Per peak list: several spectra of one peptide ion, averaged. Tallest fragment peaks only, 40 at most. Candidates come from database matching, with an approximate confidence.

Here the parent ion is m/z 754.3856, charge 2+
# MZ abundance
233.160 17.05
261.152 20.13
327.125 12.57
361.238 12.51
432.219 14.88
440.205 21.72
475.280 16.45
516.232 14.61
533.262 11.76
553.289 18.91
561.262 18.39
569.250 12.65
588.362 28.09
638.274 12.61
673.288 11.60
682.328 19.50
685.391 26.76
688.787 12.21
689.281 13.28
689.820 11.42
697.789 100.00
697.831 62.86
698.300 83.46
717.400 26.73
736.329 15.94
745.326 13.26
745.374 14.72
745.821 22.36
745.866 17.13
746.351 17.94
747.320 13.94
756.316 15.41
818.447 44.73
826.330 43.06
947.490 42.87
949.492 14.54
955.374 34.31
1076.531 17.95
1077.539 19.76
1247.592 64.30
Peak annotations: [(1247.592, "y11"), (697.831, "y12(2+)"), (818.447, "y7"), (947.490, "y8"), (588.362, "y5"), (717.400, "y6"), (261.152, "b2"), (1077.539, "y9 M+1"), (561.262, "b5"), (1076.531, "y9"), (745.866, "prec-NH3(2+)"), (233.160, "a2"), (475.280, "y4"), (432.219, "b4"), (745.374, "prec-H2O(2+)"), (361.238, "y3"), (533.262, "a5")]
Best hit: IFGNEETEINTLK 0.99
Formula: C66H106N16O24
Theoretical neutral mass: 1506.7566 Da
Explained intensity: 44%

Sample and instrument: Origin (species): Zea mays. Fragmentation was carried out by CID.